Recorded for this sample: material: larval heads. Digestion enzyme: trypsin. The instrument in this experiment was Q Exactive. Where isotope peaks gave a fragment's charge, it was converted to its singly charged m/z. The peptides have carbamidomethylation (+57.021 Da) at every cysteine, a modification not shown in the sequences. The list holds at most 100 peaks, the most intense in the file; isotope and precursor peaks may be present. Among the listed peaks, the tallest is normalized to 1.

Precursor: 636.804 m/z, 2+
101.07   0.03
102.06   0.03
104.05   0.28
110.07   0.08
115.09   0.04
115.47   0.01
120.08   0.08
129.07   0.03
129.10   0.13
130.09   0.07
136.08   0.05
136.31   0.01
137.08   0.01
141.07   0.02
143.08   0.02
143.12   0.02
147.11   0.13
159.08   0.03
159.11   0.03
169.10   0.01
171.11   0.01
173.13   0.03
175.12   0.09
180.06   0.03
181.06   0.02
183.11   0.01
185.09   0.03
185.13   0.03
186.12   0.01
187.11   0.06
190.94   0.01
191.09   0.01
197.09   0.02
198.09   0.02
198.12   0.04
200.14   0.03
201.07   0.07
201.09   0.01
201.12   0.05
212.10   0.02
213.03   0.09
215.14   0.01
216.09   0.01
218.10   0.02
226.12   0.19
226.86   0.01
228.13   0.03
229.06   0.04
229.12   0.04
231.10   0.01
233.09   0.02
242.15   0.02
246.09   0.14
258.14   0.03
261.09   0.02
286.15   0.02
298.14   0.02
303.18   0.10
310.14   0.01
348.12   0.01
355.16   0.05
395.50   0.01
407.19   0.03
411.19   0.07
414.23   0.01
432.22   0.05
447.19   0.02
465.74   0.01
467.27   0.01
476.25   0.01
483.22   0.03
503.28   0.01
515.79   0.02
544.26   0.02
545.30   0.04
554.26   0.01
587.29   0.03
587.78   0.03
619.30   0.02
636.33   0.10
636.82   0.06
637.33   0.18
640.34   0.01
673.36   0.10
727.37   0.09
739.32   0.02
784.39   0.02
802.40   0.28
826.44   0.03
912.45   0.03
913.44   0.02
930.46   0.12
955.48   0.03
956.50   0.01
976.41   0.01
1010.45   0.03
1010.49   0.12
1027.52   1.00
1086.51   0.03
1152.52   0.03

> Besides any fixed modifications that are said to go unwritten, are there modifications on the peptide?
No, there is none to report.

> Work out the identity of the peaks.
- y1, 175.12
- y2, 303.18
- y3, 432.22
- y4, 545.30
- y5, 673.36
- y6, 802.40
- y7, 930.46
- y7++, 465.74
- y8, 1027.52
- b2, 246.09
- y2-NH3, 286.15
- y6-H2O, 784.39
- y7-H2O, 912.45
- y7-NH3, 913.44
- y8-NH3, 1010.49
- b2-NH3, 229.06
- a2, 218.10
- internal-PQ-CO, 198.12
- internal-NP, 212.10
- internal-PQ, 226.12
- internal-QL, 242.15
- internal-PQE, 355.16
- internal-PQEQ, 483.22
- Imm-Q, 101.07
- Imm-E, 102.06
- Imm-M, 104.05

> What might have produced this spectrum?
MNPQEQLEQR (99%)

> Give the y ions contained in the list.
y1, y2, y3, y4, y5, y6, y7 and y8.

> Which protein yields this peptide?
Beta-crystallin A2 (cryba2b, Q45FX9), residues 1 to 10.

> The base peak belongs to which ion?
It is y8 at m/z 1027.52: the last 8 residues (PQEQLEQR), charge 1+.

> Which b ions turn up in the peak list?
b2.